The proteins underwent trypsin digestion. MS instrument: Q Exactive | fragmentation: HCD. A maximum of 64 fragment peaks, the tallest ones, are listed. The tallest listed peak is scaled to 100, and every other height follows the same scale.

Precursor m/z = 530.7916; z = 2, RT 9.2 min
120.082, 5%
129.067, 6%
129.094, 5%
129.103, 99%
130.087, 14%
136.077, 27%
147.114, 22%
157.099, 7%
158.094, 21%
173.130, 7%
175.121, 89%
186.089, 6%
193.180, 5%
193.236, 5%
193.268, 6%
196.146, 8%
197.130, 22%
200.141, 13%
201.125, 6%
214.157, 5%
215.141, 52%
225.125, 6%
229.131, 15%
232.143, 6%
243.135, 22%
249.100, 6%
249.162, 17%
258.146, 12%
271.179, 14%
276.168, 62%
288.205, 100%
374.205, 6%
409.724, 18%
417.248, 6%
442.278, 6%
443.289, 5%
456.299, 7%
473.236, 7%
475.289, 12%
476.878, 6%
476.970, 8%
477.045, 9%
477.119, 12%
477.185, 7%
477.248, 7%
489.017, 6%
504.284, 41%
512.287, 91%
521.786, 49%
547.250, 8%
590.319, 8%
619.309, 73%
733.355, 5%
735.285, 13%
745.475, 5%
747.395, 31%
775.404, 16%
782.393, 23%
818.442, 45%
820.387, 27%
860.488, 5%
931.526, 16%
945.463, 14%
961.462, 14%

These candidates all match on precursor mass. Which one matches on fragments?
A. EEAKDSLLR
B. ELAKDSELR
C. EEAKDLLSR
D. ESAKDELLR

B, which is ELAKDSELR. b and y ions matched in the spectrum: 3 for A, 10 for B, 2 for C and 3 for D.

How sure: near certain, 99%
Annotated peaks: 158.094 -> y1-NH3; 175.121 -> y1; 200.141 -> internal-AK; 215.141 -> a2; 225.125 -> b2-H2O; 243.135 -> b2; 271.179 -> y2-NH3; 288.205 -> y2; 374.205 -> y6 2+; 409.724 -> y7 2+; 417.248 -> y3; 504.284 -> y4; 521.786 -> p-H2O 2+; 619.309 -> y5; 818.442 -> y7; 931.526 -> y8
Further peaks fit a co-eluting peptide: VGENADSQIK (2+, m/z 530.77): 147.114 -> y1; 157.099 -> b2; 475.289 -> y4; 590.319 -> y5; 775.404 -> y7; 961.462 -> y9